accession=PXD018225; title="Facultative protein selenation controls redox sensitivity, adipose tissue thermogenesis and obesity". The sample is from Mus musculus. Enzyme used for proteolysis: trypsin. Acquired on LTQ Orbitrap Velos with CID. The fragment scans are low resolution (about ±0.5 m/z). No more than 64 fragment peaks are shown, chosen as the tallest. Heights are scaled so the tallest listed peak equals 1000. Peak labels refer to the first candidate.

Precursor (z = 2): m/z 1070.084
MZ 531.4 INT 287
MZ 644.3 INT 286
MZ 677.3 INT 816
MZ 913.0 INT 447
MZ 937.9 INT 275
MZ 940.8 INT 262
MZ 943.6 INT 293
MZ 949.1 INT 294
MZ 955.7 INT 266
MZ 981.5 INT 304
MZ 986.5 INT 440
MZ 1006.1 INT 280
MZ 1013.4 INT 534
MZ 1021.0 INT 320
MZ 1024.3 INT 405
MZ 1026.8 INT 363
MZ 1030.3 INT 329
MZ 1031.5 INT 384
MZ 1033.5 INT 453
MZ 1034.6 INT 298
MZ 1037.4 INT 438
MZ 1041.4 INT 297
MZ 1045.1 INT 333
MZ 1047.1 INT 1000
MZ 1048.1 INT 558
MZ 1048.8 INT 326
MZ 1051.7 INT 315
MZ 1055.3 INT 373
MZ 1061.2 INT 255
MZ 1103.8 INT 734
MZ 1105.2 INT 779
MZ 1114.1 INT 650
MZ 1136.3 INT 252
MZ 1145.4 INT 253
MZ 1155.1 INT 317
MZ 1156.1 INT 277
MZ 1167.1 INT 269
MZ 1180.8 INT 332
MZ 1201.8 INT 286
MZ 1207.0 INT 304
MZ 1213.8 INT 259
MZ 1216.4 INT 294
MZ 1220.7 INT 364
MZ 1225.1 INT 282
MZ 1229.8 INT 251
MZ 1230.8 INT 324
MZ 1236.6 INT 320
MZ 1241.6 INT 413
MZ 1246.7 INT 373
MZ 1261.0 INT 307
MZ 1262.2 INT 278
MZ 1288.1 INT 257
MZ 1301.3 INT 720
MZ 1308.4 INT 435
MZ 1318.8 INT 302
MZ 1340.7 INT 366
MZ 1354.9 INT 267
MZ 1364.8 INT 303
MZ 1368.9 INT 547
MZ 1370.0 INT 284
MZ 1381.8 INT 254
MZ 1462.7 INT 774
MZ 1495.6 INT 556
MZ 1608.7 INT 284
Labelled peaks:
- y5, 677.3
- y11, 1381.8
- y12, 1495.6
- y13, 1608.7
- b3, 531.4
- b4, 644.3
- b7, 986.5
- b9, 1246.7
- b11, 1462.7
- p-18^2, 1061.2
Candidates, best first:
  [TMT6plex]-STLINS[Formyl]LFLTDLYPER | doubtful
Precursor neutral mass: 2138.153 Da